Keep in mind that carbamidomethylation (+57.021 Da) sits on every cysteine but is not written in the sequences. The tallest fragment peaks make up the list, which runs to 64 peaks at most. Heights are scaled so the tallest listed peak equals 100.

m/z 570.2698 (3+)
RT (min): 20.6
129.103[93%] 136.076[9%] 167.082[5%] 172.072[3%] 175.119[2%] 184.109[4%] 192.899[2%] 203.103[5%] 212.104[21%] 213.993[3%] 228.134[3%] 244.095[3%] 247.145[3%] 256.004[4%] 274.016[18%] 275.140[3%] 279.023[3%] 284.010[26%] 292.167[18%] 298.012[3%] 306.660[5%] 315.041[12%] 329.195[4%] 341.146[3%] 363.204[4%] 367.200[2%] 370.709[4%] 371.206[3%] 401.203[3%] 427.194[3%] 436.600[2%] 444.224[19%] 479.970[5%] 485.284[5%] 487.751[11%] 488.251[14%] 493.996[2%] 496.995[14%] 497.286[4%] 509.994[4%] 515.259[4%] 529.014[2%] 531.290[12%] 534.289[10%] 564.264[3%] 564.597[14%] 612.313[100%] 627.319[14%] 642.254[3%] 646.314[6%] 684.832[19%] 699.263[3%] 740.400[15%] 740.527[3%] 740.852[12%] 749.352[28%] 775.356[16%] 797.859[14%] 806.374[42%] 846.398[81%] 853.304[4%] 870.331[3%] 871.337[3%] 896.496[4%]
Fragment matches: y4 (444.224); y5 (515.259); y6 (612.313); y6(2+) (306.660); y7 (740.400); y7(2+) (370.709); y9 (896.496); y11(2+) (534.289); y13(2+) (627.319); y14(2+) (684.832); y15(2+) (749.352); y16(2+) (806.374); b2 (212.104); b3 (341.146); b7 (699.263); b9 (870.331); y4-17 (427.194); y16-17(2+) (797.859); b9-17 (853.304); a2 (184.109); p-18(3+) (564.264); p-17(3+) (564.597); internal-GN (172.072); internal-NE (244.095); b9 13C (871.337)
ID: PNEDDAGNGVKPAPGRD (prob. 0.99)
Modified residues: none; Formula: C69H109N23O28; Calculated mass: 1707.7812 Da; Precursor error: +3.7 ppm; Matched intensity: 45%; Neutral mass: 1707.788 Da

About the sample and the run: This one is from Homo sapiens. Fragmented using HCD.